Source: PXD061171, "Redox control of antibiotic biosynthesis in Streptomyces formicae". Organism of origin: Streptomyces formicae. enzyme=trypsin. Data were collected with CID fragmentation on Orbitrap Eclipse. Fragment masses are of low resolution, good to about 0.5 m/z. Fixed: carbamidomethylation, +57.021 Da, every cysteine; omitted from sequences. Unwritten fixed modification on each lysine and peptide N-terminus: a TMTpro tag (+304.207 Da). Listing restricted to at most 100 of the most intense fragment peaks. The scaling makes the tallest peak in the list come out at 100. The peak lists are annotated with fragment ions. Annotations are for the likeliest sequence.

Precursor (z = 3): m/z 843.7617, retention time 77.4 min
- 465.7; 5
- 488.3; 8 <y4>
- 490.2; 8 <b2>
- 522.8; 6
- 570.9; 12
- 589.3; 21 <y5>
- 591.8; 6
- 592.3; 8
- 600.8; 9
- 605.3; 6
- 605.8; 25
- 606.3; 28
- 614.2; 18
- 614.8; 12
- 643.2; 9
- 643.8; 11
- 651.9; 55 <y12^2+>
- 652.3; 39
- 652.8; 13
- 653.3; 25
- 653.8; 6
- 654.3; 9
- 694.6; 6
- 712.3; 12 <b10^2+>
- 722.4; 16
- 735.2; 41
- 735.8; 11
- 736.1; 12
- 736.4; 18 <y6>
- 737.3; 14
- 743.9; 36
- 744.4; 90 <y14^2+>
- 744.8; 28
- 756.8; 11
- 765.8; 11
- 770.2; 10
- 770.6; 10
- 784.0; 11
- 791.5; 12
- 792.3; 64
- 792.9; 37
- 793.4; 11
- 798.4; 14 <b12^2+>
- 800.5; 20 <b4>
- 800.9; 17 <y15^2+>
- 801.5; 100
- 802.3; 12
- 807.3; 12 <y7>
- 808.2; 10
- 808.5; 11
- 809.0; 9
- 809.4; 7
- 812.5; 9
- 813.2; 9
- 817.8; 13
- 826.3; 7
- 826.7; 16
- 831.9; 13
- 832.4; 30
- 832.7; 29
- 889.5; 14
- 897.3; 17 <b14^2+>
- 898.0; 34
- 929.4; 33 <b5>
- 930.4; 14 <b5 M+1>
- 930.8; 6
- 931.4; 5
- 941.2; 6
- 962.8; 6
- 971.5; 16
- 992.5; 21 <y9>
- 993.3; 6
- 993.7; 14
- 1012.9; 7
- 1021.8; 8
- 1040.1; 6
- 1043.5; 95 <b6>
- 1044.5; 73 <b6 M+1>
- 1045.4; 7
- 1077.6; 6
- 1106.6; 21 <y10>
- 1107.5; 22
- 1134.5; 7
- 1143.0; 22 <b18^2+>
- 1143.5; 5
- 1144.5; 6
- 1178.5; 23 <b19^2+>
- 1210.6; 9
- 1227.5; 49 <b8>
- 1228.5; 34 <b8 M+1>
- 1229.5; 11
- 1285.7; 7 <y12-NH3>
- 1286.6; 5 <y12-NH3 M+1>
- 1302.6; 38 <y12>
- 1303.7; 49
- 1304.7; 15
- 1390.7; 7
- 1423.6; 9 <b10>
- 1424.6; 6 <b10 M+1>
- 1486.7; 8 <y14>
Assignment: GQYFENPSPVNGQAFTEIAR [99%]
Elemental formula: C107[13C]7H170N28[15N]2O35; Monoisotopic mass: 2528.2620 Da; Intensity explained: 40%; Bonds covered: 14 of 19; Organism: Streptomyces formicae; Neutral mass: 2528.263 Da